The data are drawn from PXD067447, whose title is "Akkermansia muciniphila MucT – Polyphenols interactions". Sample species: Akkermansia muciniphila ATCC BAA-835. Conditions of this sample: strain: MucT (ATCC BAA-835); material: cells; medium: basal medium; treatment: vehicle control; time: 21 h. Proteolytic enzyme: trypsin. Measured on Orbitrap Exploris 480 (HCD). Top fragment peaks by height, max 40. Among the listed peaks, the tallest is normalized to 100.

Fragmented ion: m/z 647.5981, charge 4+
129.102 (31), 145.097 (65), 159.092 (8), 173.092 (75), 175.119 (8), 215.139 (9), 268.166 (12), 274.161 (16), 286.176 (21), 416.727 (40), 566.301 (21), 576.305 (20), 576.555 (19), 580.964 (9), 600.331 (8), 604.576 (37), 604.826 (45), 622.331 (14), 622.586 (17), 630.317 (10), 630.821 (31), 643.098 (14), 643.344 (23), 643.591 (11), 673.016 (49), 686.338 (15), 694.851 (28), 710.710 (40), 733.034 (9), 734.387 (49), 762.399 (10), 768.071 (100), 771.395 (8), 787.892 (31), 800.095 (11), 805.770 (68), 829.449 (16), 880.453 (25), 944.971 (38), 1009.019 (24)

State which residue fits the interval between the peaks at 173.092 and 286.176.
The interval measures 113.084 and matches leucine or isoleucine (L/I), residue mass 113.084.

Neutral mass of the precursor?
2586.363 Da, which is the difference m/z − 1.00728 multiplied by 4.

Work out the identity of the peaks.
175.12 -> y1 +R | 274.16 -> y4++ +RCI | 416.73 -> y7++ +AVD | 566.30 -> y10++ +ALD | 630.82 -> y11++ +E | 694.85 -> y12++ +Q | 787.89 -> y13++ +W | 880.45 -> y15++ +GK | 944.97 -> y16++ +E | 630.32 -> y16+++ | 1009.02 -> y17++ +K | 673.02 -> y17+++ | 710.71 -> y18+++ +I | 734.39 -> y19+++ +A | 768.07 -> y20+++ +T | 576.31 -> y20++++ | 805.77 -> y21+++ +L | 604.58 -> y21++++ | 829.45 -> y22+++ +A | 173.09 -> b2 +TA | 286.18 -> b3 +L | 686.34 -> y12-NH3++ | 268.17 -> b3-H2O | 145.10 -> a2 | 643.10 -> prec-H2O++++ | 643.34 -> prec-NH3++++ | 215.14 -> int(LT) | 159.09 -> immonium W | 576.56 -> y20++++ isotope | 604.83 -> y21++++ isotope | 643.59 -> prec-NH3++++ isotope

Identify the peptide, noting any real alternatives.
TALTAIKEGKWQEALDAVDRCIR
Confidence: 0.99